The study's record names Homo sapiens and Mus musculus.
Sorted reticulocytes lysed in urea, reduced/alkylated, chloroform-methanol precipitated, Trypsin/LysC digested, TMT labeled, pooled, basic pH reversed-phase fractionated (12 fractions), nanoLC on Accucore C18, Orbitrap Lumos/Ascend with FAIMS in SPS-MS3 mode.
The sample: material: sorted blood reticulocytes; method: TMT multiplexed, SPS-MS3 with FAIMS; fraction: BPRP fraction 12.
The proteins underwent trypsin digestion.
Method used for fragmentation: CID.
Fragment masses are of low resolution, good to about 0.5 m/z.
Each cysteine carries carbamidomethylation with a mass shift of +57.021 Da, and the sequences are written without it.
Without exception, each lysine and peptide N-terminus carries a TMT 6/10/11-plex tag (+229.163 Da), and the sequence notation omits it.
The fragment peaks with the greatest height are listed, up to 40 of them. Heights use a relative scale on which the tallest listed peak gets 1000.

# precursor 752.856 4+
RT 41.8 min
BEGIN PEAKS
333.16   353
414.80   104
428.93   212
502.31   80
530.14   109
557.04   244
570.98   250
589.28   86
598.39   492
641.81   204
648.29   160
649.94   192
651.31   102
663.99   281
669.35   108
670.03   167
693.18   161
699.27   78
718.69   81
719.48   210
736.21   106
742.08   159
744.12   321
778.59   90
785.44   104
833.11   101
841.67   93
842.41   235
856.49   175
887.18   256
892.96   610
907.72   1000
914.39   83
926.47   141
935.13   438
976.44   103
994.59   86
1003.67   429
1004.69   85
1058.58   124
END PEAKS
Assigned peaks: 333.16 = y3, 428.93 = b5++, 502.31 = b6++, 570.98 = b7++, 598.39 = y11++, 648.29 = y6, 651.31 = b14+++, 699.27 = b16+++, 719.48 = b4, 785.44 = y7, 856.49 = b5, 892.96 = b21+++, 907.72 = b13++, 914.39 = y8, 935.13 = y17++, 976.44 = b14++, 994.59 = y18-H2O++, 1003.67 = y18++ or b6, 1058.58 = y10
First choice: LTQFHFHWGNSNDHGSEHTVDGTR (prob. 0.99)
PTMs: only the fixed ones; Share of listed intensity explained: 60%; Bonds covered: 10 of 23; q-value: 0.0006; Stretches of unproven order: L1-F4, W8-D13, G15-S16, T19-D21, G22-R24